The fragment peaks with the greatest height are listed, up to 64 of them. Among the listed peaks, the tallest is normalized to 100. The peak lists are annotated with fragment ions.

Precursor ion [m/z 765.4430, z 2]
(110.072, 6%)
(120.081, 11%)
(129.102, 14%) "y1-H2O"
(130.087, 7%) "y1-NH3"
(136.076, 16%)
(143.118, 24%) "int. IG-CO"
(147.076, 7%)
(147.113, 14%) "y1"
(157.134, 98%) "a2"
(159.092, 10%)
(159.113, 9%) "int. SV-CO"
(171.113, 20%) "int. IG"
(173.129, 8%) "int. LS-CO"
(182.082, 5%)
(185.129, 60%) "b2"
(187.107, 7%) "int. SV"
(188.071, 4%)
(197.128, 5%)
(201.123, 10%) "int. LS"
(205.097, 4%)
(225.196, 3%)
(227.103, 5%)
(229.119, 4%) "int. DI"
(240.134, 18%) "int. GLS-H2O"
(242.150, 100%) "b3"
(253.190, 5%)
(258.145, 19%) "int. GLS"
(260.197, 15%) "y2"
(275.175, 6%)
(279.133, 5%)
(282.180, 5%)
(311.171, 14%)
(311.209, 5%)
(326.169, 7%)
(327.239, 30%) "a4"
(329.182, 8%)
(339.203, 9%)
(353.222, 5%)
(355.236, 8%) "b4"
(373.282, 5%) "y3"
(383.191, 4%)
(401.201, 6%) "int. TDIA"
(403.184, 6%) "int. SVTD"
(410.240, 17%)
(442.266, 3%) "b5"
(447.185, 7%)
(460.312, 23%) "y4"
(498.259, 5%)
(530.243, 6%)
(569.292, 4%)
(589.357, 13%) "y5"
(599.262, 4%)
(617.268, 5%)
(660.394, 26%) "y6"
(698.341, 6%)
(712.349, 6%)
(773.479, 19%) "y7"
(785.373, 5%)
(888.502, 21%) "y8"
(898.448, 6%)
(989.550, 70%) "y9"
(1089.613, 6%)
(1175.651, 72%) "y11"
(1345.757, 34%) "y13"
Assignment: AIGLSVTDIAESILK (0.99)
Modifications: none
Formula: C68H120N16O23
Calculated monoisotopic mass: 1528.8712 Da
Precursor mass error: +0.1 ppm
Share of listed intensity explained: 77%
Backbone bonds with an ion: 13 of 14
From protein: L-lactate dehydrogenase (Ldhal6b, Q8BVP2)
Position in protein: 301-315
Protein's organism: Mus musculus
Cleavage: one end was not made by the enzyme
Order taken from the database: A1-I2

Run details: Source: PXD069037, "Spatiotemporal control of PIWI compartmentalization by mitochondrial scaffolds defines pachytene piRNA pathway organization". Source species: Mus musculus. Digestion of the proteins employed trypsin. For these measurements the instrument was Q Exactive. Fragments with a clear isotope pattern were recalculated as singly charged ions.